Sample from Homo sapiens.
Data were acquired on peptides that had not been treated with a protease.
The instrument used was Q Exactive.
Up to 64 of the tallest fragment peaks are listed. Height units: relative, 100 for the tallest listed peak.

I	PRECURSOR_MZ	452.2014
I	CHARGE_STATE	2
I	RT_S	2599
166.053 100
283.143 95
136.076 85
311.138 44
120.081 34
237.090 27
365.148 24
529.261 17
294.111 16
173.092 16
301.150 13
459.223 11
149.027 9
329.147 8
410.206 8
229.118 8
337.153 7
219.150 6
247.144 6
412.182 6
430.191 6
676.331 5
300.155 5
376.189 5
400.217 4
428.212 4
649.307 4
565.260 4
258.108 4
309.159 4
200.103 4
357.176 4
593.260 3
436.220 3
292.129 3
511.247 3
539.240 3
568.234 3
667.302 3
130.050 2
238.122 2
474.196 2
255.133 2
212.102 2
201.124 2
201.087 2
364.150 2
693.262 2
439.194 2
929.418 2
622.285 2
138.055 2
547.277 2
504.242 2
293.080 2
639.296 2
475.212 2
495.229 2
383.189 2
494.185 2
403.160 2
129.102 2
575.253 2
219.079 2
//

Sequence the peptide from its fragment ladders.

Neutral mass 902.388 Da (precursor m/z 452.2014, 2+).

y ladder from the C-terminus, baseline water + proton = 19.018:
y1 166.053: +147.035 = M(+15.99)
y2 237.090: +71.037 = A
y3 294.111: +57.021 = G
y4 365.148: +71.037 = A
y5 494.185: +129.037 = E
y6 593.260: +99.075 = V
Taking the last y ion from MH+ leaves 310.14 = a gap that may be F + Y (this step gives no order)

b ladder, read from the N-terminal end, beginning with a proton (1.007):
b2 311.138: +310.131 = a gap that may be F + Y (this step gives no order)
b3 410.206: +99.068 = V
b(n) 667.302: +257.096 = a gap that may be E + Q (this step gives no order)
End of the b ladder to MH+ - H2O: 218.08 = a gap that may be A + M(+15.99), or M + S (this step gives no order)

These singly charged ions give only part of the sequence: [310.131 Da]VEAGAM[Oxidation].

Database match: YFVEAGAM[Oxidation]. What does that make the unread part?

310.131: YF, 310.132 by calculation
Peptide mass: 902.384 Da (calculated).

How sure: confident, 99%
Fragment assignments: 120.081: immonium F; 136.076: immonium Y; 166.053: y1+; 173.092: y2-CH4SO+; 200.103: internal AGA; 201.087: internal EA; 201.124: internal VE-CO; 219.079: y2-H2O+; 219.150: internal FV-CO; 229.118: internal VE; 237.090: y2+; 247.144: internal FV; 258.108: internal EAG; 283.143: a2+; 294.111: y3+; 300.155: internal VEA; 301.150: y4-CH4SO+; 311.138: b2+; 329.147: internal EAGA; 357.176: internal VEAG; 365.148: y4+; 376.189: internal FVE; 410.206: b3+; 430.191: y5-CH4SO+; 494.185: y5+; 529.261: y6-CH4SO+; 575.253: y6-H2O+; 593.260: y6+; 667.302: b6+; 676.331: y7-CH4SO+